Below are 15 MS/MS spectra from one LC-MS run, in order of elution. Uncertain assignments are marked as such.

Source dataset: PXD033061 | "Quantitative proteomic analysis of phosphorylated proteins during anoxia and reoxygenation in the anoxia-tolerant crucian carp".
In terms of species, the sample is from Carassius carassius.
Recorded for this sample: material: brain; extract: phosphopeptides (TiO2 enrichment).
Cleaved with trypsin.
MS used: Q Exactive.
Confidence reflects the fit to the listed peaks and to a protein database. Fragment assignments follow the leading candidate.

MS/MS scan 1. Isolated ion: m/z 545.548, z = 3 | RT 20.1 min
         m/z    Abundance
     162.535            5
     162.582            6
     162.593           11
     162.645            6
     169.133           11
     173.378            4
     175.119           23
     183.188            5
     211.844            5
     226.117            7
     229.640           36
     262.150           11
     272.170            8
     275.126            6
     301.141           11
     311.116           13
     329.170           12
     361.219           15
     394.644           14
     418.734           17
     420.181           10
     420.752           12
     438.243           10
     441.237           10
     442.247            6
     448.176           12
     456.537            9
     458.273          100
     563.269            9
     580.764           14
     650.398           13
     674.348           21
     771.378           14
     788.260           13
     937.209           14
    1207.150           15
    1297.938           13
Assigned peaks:
m/z 175.119: y1 +R
m/z 262.150: y2 +S
m/z 361.219: y3 +V
m/z 458.273: y4 +P
m/z 229.640: y4++
m/z 674.348: y6 +ES
m/z 311.116: b2 +(+42.01)-MH
m/z 448.176: b3 +H
m/z 420.181: a3
m/z 275.126: int. HH
Suggested sequence: (+42.01)-MHHSDS(+79.97)SGESPVSR (unlikely, 30%); (+42.01)-MHHSDSSGES(+79.97)PVSR (unlikely, 30%); (+42.01)-MHHSDSS(+79.97)GESPVSR (unlikely, 25%); (+42.01)-MHHS(+79.97)DSSGESPVSR (unlikely, 15%)

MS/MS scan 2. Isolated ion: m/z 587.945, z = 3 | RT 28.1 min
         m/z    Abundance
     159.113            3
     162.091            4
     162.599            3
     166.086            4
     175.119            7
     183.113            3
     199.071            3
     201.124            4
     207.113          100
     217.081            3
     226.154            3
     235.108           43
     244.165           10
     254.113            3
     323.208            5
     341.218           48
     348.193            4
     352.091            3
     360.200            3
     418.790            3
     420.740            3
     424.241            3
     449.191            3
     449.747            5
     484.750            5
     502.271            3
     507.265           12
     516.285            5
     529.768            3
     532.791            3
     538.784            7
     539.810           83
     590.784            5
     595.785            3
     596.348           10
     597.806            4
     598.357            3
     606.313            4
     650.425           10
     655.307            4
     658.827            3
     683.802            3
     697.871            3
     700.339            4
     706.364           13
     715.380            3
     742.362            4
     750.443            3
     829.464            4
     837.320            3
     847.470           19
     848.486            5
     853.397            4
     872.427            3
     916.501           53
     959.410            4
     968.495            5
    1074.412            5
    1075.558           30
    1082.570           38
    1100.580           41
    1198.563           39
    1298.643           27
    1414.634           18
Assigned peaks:
m/z 244.165: y2 +PK
m/z 341.218: y3 +P
m/z 847.470: y8
m/z 424.241: y8++
m/z 1198.563: y11 +PSS(+79.97)
m/z 1414.634: y13 +SE
m/z 235.108: b2 +SF
m/z 348.193: b3 +L
m/z 226.154: y2-H2O
m/z 323.208: y3-H2O
m/z 162.599: y3-NH3++
m/z 829.464: y8-H2O
m/z 916.501: y9-H3PO4
m/z 502.271: y10-H3PO4++
m/z 1100.580: y11-H3PO4
m/z 590.784: y11-H2O++
m/z 655.307: y12-H2O++
m/z 658.827: y13-H3PO4++
m/z 715.380: y14-H3PO4++
m/z 207.113: a2
m/z 183.113: int. LS-H2O
m/z 199.071: int. SE-H2O
m/z 201.124: int. LS
m/z 217.081: int. SE
m/z 352.091: int. PSS(+79.97)
m/z 507.265: int. PGHSK
Suggested sequence: SFLSEPSS(+79.97)PGHSKPPK (probable, 90%); SFLSEPS(+79.97)SPGHSKPPK (unlikely, 5%)

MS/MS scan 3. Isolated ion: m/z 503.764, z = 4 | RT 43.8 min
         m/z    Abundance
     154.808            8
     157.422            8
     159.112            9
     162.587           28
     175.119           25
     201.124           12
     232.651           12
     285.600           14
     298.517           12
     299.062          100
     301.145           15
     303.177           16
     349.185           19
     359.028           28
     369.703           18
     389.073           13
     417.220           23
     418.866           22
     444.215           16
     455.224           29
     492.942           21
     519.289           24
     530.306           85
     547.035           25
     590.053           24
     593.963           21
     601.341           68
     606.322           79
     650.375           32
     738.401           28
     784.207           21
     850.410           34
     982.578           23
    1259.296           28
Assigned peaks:
m/z 175.119: y1 +R
m/z 303.177: y2 +Q
m/z 417.220: y3 +N
m/z 530.306: y4 +L
m/z 601.341: y5 +A
m/z 738.401: y6 +H
m/z 369.703: y6++
m/z 455.224: b4-H2O
Suggested sequence: SKQEALKNDLM(+15.99)HALNQR (probable, 90%)

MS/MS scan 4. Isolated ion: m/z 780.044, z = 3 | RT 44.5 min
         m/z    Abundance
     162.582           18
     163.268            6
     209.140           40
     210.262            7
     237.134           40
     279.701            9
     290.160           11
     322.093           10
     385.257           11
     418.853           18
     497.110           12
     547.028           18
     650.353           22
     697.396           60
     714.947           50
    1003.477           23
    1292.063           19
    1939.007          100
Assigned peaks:
m/z 385.257: y3 +PLR
m/z 697.396: y7
m/z 237.134: b2 +HV
m/z 290.160: b3-H2O
m/z 209.140: a2
Suggested sequence: HVAM(+15.99)ATPGPVPRPM(+15.99)S(+79.97)PGGTPLR (possible, 50%); HVAM(+15.99)AT(+79.97)PGPVPRPM(+15.99)SPGGTPLR (unlikely, 10%); other (possible, 40%)

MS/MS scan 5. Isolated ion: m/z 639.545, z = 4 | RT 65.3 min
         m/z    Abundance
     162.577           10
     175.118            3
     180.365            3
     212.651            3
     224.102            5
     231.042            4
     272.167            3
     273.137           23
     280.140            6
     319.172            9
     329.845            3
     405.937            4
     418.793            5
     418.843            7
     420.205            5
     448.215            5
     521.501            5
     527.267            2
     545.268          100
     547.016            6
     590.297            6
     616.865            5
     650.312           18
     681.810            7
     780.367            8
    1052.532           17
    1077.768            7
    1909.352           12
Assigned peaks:
m/z 175.118: y1 +R
m/z 319.172: y3 +SG
m/z 448.215: y4 +E
m/z 545.268: y5 +P
m/z 273.137: y5++
m/z 280.140: b3 +AAH
m/z 681.810: b14++
Suggested sequence: AAHMGPGDGPVKEDLT(+79.97)PGSLPESGR (likely, 70%); AAHMGPGDGPVKEDLTPGS(+79.97)LPESGR (unlikely, 15%)

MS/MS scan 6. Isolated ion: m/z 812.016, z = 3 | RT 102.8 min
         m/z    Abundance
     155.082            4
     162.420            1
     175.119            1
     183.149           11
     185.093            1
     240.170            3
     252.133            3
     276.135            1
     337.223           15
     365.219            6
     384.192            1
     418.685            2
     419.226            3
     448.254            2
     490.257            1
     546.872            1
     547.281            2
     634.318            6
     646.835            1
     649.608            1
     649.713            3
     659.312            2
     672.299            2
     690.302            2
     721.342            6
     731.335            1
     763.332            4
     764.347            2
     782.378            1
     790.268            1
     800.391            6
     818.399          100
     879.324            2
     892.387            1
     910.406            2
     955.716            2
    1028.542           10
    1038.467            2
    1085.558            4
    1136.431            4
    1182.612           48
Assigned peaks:
m/z 419.226: y4
m/z 490.257: y5 +A
m/z 547.281: y6 +G
m/z 634.318: y7 +S
m/z 721.342: y8 +S
m/z 818.399: y9 +P
m/z 1028.542: y11 +PI
m/z 1085.558: y12 +G
m/z 1182.612: y13 +P
m/z 800.391: y9-H2O
m/z 646.835: y14-H2O++
m/z 879.324: b9-H3PO4
m/z 155.082: int. PG
m/z 185.093: int. PS
m/z 252.133: int. PGP
m/z 276.135: int. FQ
m/z 365.219: int. PGPI
m/z 659.312: int. PSQAFQ
Suggested sequence: S(+79.97)ASTS(+79.97)PSQAFQPGPIPSSGAGSQK (unlikely, 20%); SASTS(+79.97)PS(+79.97)QAFQPGPIPSSGAGSQK (unlikely, 15%); SAS(+79.97)TS(+79.97)PSQAFQPGPIPSSGAGSQK (unlikely, 15%); SAST(+79.97)S(+79.97)PSQAFQPGPIPSSGAGSQK (unlikely, 10%); other (possible, 40%)

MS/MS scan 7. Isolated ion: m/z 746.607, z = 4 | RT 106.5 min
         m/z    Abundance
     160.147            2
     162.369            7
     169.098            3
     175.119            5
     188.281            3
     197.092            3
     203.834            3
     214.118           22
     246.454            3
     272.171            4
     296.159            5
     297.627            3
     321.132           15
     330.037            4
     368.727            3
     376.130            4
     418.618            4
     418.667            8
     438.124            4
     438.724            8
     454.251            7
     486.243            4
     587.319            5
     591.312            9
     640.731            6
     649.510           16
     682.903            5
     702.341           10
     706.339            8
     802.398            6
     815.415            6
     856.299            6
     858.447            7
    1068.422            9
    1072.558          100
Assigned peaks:
m/z 175.119: y1 +R
m/z 454.251: y4 +AAH
m/z 591.312: y5 +H
m/z 296.159: y5++
m/z 706.339: y6 +D
m/z 438.724: y8++ +GL
m/z 1072.558: y10 +PV
m/z 214.118: b2 +VN
m/z 802.398: y7-NH3
m/z 197.092: b2-NH3
Suggested sequence: VNIDLSGRFS(+79.97)PDSLTNDPVGLDHAAHR (possible, 55%); VNIDLSGRFSPDS(+79.97)LTNDPVGLDHAAHR (unlikely, 15%); VNIDLS(+79.97)GRFSPDSLTNDPVGLDHAAHR (unlikely, 10%); VNIDLSGRFSPDSLT(+79.97)NDPVGLDHAAHR (unlikely, 10%)

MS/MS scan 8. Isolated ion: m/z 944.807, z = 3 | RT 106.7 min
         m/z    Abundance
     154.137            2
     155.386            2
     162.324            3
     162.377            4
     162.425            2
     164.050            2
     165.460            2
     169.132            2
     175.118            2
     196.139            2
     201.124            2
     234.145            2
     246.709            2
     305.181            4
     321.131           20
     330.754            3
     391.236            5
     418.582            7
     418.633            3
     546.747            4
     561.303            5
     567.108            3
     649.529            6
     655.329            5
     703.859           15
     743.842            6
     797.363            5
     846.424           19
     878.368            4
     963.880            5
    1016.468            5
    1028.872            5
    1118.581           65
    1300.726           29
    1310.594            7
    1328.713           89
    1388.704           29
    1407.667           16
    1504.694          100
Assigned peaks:
m/z 234.145: y2 +SK
m/z 305.181: y3 +A
m/z 846.424: y8
m/z 1310.594: y12
m/z 1407.667: y13 +P
m/z 1504.694: y14 +P
m/z 1118.581: b10
m/z 1328.713: b12 +PI
m/z 655.329: y13-H3PO4++
m/z 703.859: y14-H3PO4++
m/z 743.842: y14-H2O++
m/z 1300.726: a12
m/z 201.124: int. VT
m/z 391.236: int. PPPV
Suggested sequence: SVYTRPSVIDPIPPPVTS(+79.97)PDTEVASK (likely, 75%); SVYTRPSVIDPIPPPVT(+79.97)SPDTEVASK (unlikely, 10%)

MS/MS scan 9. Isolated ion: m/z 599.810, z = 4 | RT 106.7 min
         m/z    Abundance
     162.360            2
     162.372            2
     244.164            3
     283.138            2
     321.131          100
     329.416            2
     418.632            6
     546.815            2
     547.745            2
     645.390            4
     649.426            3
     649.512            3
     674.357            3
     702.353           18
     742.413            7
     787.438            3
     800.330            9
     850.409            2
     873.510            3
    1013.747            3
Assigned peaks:
m/z 244.164: y2 +PK
m/z 645.390: y6
m/z 742.413: y14++
m/z 800.330: b6
m/z 702.353: b6-H3PO4
m/z 283.138: int. PAN
Suggested sequence: SRLS(+79.97)FELPANSQLDLSSVKPK (possible, 45%); S(+79.97)RLSFELPANSQLDLSSVKPK (possible, 45%)

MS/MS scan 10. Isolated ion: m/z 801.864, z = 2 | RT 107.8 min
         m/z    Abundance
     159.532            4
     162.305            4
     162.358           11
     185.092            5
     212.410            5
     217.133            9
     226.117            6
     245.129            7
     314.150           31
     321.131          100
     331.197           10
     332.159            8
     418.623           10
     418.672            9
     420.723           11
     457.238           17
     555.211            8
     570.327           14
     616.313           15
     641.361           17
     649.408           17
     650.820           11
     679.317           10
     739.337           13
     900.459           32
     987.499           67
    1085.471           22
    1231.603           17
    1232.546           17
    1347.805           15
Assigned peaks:
m/z 331.197: y3 +PSK
m/z 555.211: y5 +GS(+79.97)
m/z 739.337: y7 +AL
m/z 1085.471: y10 +SMQ
m/z 1232.546: y11 +F
m/z 457.238: y5-H3PO4
m/z 570.327: y6-H3PO4
m/z 641.361: y7-H3PO4
m/z 900.459: y9-H3PO4
m/z 987.499: y10-H3PO4
m/z 1231.603: y12-H3PO4
m/z 616.313: y12-H3PO4++
m/z 185.092: int. SP
m/z 217.133: int. PF-CO
m/z 245.129: int. PF
m/z 314.150: int. SPF-H2O
m/z 332.159: int. SPF
Suggested sequence: VSSPFSMQALGS(+79.97)PSK (probable, 95%)

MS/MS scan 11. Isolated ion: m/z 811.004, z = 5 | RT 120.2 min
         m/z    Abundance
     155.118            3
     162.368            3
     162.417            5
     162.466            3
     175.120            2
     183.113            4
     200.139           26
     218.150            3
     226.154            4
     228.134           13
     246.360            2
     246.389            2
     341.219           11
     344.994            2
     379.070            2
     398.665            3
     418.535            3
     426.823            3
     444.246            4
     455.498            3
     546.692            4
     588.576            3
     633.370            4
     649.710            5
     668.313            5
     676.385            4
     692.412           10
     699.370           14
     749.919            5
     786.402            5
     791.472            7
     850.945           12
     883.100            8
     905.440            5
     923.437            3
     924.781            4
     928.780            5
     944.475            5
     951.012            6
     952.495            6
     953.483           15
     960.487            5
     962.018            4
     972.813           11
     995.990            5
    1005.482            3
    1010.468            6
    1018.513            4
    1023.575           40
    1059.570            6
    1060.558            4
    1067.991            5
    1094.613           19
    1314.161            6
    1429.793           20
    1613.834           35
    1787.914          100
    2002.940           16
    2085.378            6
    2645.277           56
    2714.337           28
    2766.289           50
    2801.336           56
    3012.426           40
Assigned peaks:
m/z 218.150: y2 +AK
m/z 444.246: y4 +PE
m/z 699.370: y7 +PSA
m/z 1023.575: y10 +PVK
m/z 1094.613: y11 +A
m/z 676.385: y14++ +SAV
m/z 749.919: y15++ +F
m/z 1613.834: y16 +D
m/z 850.945: y17++ +S
m/z 1787.914: y18 +S
m/z 951.012: y19++ +L
m/z 905.440: y26+++
m/z 1010.468: b18++
m/z 200.139: y2-H2O
m/z 3012.426: y29-NH3
m/z 944.475: b17-NH3++
m/z 2002.940: b18-NH3
m/z 226.154: int. KP
Suggested sequence: QKDVKPKPTSIDDS(+79.97)TALDMLSSDFSAVAPVKPSAPEAK (unlikely, 30%); QKDVKPKPTS(+79.97)IDDSTALDMLSSDFSAVAPVKPSAPEAK (unlikely, 25%); QKDVKPKPTSIDDST(+79.97)ALDMLSSDFSAVAPVKPSAPEAK (unlikely, 20%); QKDVKPKPT(+79.97)SIDDSTALDMLSSDFSAVAPVKPSAPEAK (unlikely, 15%)

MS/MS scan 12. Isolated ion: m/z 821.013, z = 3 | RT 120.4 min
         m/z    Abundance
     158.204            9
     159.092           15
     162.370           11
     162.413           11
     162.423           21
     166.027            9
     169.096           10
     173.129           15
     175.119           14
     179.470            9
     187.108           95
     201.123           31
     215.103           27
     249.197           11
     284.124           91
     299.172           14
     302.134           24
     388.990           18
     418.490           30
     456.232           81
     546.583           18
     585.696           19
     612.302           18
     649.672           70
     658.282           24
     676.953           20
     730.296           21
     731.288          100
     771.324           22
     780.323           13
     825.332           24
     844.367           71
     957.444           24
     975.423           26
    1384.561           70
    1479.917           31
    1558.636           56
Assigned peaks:
m/z 175.119: y1 +R
m/z 456.232: y4 +GSH
m/z 731.288: y6 +C(+57.02)D
m/z 844.367: y7 +L
m/z 957.444: y8 +L
m/z 215.103: b2 +DV
m/z 302.134: b3 +S
m/z 658.282: y11-H3PO4++
m/z 825.332: y14-H3PO4++
m/z 284.124: b3-H2O
m/z 187.108: a2
m/z 173.129: int. SL-CO
m/z 201.123: int. SL
Suggested sequence: DVSLSLVSSC(+57.02)S(+79.97)C(+57.02)ELLC(+57.02)DGSHR (likely, 65%); DVSLSLVS(+79.97)SC(+57.02)SC(+57.02)ELLC(+57.02)DGSHR (unlikely, 15%); DVSLSLVSS(+79.97)C(+57.02)SC(+57.02)ELLC(+57.02)DGSHR (unlikely, 10%)

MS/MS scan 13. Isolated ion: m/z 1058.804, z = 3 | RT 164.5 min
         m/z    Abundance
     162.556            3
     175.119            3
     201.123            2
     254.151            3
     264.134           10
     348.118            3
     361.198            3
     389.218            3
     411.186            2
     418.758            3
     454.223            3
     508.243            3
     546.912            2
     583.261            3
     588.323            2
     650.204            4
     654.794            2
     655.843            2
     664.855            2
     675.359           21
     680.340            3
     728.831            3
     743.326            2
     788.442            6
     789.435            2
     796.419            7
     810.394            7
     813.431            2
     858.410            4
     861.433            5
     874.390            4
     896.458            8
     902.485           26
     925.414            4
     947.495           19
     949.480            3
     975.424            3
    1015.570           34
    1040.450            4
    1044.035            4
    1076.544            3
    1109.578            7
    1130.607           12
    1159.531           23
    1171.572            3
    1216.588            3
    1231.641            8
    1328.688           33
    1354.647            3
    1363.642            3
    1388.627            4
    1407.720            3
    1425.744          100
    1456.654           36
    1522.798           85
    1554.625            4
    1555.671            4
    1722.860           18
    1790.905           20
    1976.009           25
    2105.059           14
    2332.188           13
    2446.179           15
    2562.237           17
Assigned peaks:
m/z 175.119: y1 +R
m/z 361.198: y2 +W
m/z 588.323: y4 +NL
m/z 675.359: y5 +S
m/z 788.442: y6 +I
m/z 902.485: y7 +N
m/z 1015.570: y8 +I
m/z 1130.607: y9 +D
m/z 1231.641: y10 +T
m/z 1328.688: y11 +P
m/z 664.855: y11++
m/z 1425.744: y12 +P
m/z 1522.798: y13 +P
m/z 655.843: y11-H2O++
m/z 1407.720: y12-H2O
m/z 796.419: y14-H3PO4++
m/z 1722.860: y15-H3PO4
m/z 1976.009: y17-H3PO4
m/z 2105.059: y18-H3PO4
m/z 1109.578: y19-H3PO4++
m/z 2332.188: y20-H3PO4
m/z 2562.237: y22-H3PO4
m/z 254.151: b3-H3PO4
m/z 874.390: b8-H3PO4
m/z 1159.531: b10-H3PO4
m/z 1554.625: b13-H3PO4
m/z 201.123: int. IS
m/z 411.186: int. PPTD
m/z 508.243: int. PPPTD
Suggested sequence: ALS(+79.97)YDDNLERPMS(+79.97)PPPTDINISNLWR (probable, 95%)

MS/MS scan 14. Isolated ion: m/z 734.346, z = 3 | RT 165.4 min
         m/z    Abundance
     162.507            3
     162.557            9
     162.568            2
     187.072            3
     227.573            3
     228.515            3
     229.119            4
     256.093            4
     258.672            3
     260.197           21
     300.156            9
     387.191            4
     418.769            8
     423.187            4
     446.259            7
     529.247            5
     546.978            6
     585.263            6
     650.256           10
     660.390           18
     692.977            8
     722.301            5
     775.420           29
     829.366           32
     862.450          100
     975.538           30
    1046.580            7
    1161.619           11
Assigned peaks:
m/z 260.197: y2 +IK
m/z 446.259: y4 +AD
m/z 660.390: y6 +TL
m/z 775.420: y7 +D
m/z 862.450: y8 +S
m/z 975.538: y9 +L
m/z 1046.580: y10 +A
m/z 1161.619: y11 +D
m/z 585.263: b6-NH3
m/z 829.366: b9-H3PO4
m/z 187.072: int. EG
m/z 229.119: int. LD
m/z 300.156: int. ALD
Suggested sequence: QLSEGSSS(+79.97)ALDALSDTLADIK (unlikely, 25%); QLSEGSS(+79.97)SALDALSDTLADIK (unlikely, 25%); QLSEGS(+79.97)SSALDALSDTLADIK (unlikely, 20%); QLS(+79.97)EGSSSALDALSDTLADIK (unlikely, 15%)

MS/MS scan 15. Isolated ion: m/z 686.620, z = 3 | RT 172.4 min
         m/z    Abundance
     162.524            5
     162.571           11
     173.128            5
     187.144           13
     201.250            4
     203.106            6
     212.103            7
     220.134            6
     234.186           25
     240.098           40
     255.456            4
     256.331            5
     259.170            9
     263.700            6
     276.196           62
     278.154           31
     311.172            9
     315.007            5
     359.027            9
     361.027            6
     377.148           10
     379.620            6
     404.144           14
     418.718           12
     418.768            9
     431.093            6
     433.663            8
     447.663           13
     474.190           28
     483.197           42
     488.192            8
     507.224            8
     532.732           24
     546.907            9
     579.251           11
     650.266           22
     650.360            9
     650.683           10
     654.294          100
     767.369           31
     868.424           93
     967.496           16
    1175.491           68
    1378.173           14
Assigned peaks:
m/z 278.154: y2 +MK
m/z 507.224: y4 +ND
m/z 654.294: y5 +F
m/z 767.369: y6 +I
m/z 868.424: y7 +T
m/z 967.496: y8 +V
m/z 377.148: int. FND
Suggested sequence: ASGVT(+79.97)VDDS(+79.97)VVTIFNDMK (unlikely, 35%); AS(+79.97)GVT(+79.97)VDDSVVTIFNDMK (unlikely, 30%); AS(+79.97)GVTVDDS(+79.97)VVTIFNDMK (unlikely, 25%)